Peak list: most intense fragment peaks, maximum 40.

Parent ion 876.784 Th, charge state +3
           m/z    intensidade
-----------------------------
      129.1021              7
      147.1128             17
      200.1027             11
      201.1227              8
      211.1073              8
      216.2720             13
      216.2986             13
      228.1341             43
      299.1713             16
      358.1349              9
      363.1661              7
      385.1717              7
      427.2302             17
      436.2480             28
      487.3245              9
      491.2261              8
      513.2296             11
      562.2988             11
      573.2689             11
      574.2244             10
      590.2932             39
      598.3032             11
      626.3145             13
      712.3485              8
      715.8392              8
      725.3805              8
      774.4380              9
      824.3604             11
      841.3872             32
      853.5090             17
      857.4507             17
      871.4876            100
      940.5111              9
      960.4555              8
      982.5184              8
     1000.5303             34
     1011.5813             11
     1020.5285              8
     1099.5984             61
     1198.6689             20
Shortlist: {"VQAQYPGICINNEVVEPSAEQIVK": "99%"}
Modifications: none; Cleavages seen: 13 of 23
Annotation: 871.4876 y8 | 1099.5984 y10 | 228.1341 b2 | 590.2932 b5 | 1000.5303 y9 | 436.2480 y8(2+) | 1198.6689 y11 | 427.2302 b4 | 147.1128 y1 | 857.4507 b8 | 299.1713 b3 | 626.3145 int PSAEQI | 513.2296 int PSAEQ | 200.1027 int QA | 562.2988 a5 | 573.2689 b5-NH3 | 598.3032 int PGICIN | 358.1349 int NNE | 774.4380 y7 | 487.3245 y4 | 982.5184 y9-H2O | 960.4555 b9 | 211.1073 b2-NH3 | 491.2261 int QAQY | 129.1021 y1-H2O | 385.1717 int EPSA | 363.1661 int AQY

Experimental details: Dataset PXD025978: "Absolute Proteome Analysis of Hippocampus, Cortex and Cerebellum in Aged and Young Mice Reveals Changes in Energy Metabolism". Material from Mus musculus was analysed. Experimental condition: strain: C57BL/10J; extract: SDS lysate, MED FASP LysC and trypsin digest. Digestion of the proteins employed trypsin. Setup: Q Exactive HF, HCD.